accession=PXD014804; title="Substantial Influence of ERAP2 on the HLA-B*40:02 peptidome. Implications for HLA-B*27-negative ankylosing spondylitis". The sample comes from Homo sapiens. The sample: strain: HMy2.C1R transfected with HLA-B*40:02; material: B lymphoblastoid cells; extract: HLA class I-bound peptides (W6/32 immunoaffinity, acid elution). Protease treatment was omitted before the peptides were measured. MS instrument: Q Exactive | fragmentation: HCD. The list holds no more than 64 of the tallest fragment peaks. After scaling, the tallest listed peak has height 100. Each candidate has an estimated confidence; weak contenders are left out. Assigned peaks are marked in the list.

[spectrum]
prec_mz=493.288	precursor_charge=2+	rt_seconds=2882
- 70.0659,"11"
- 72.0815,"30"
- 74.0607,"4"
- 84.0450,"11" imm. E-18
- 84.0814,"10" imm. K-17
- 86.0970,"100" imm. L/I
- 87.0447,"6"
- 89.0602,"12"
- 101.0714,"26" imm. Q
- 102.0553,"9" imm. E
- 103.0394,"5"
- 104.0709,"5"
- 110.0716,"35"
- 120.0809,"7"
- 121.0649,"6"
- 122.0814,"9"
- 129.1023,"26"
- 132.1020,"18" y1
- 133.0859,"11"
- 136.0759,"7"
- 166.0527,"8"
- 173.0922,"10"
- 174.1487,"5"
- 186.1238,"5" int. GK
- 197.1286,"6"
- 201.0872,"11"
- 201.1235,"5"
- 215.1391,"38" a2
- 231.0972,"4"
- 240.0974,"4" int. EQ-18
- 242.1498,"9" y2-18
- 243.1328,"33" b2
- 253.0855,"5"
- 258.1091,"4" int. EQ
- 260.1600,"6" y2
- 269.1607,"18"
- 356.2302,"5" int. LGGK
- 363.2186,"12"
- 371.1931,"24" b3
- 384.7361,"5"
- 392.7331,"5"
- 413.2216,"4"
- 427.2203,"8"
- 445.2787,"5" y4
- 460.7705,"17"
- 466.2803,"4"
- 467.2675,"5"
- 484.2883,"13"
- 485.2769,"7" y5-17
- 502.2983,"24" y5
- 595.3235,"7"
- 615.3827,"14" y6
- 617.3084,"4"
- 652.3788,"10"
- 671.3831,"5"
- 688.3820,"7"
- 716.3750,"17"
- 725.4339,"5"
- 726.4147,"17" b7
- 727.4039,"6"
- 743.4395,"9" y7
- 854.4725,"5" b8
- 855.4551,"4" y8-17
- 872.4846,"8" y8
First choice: IEQLGGKQL
Est. probability: 0.99
PTMs: none
Formula: C43H76N12O14
Matched intensity: 51%
Backbone bonds with an ion: 7 of 8
Protein: V-type proton ATPase subunit H (ATP6V1H, Q9UI12)
Neutral mass: 984.561 Da